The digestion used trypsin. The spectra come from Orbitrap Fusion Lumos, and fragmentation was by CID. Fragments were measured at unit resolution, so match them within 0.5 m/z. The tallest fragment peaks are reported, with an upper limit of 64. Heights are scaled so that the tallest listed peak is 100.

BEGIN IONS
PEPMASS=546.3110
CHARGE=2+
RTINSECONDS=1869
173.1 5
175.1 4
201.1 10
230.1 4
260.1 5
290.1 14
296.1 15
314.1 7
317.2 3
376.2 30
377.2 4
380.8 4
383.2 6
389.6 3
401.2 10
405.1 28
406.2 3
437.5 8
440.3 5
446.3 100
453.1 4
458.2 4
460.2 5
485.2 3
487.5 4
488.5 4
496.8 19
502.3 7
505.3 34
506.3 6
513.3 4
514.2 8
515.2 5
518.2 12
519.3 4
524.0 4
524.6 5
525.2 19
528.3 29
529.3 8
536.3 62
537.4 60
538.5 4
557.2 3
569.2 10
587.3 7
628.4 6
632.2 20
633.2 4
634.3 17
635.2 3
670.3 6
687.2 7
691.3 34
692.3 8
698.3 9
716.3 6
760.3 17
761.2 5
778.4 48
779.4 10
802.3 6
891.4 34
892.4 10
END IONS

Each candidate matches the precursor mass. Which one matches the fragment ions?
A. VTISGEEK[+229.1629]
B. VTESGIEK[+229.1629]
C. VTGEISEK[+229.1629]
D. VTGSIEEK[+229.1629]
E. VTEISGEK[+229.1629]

The answer is A. Count the b and y ions that match: 15 for A, 8 for B, 8 for C, 10 for D and 8 for E.

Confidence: 99%
Peak identities: 173.1: a2, 201.1: b2, 296.1: b3-18, 314.1: b3, 376.2: y1, 377.2: y1 iso1, 383.2: b4-18, 401.2: b4, 440.3: b5-18, 446.3: y6^2, 458.2: b5, 496.8: y7^2, 505.3: y2, 506.3: y2 iso1, 569.2: b6-18, 587.3: b6, 634.3: y3, 635.2: y3 iso1, 691.3: y4, 692.3: y4 iso1, 698.3: b7-18, 716.3: b7, 760.3: y5-18, 761.2: y5-18 iso1, 778.4: y5, 779.4: y5 iso1, 891.4: y6, 892.4: y6 iso1